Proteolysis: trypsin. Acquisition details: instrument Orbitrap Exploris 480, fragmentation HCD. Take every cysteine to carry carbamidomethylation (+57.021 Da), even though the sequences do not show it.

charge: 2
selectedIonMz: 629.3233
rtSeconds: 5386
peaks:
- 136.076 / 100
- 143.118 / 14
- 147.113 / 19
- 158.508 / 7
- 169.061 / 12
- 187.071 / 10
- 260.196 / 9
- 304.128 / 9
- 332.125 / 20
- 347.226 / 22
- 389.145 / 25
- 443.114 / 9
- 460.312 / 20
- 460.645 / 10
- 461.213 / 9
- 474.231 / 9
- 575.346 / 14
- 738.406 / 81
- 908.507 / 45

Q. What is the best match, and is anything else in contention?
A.
* EGYGIYDISLK (prob. 0.99)

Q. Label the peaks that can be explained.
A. 136.076 Y immonium; 738.406 y(6); 908.507 y(8); 389.145 b(4)-H2O; 347.226 y(3); 332.125 b(3)-H2O; 460.312 y(4); 147.113 y(1); 575.346 y(5); 169.061 b(2)-H2O; 187.071 b(2); 260.196 y(2)

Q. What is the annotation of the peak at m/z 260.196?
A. The ion at m/z 260.196 is y(2), corresponding to the last 2 residues (LK), charge 1+.

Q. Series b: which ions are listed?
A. b2.

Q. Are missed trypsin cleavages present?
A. Zero missed sites.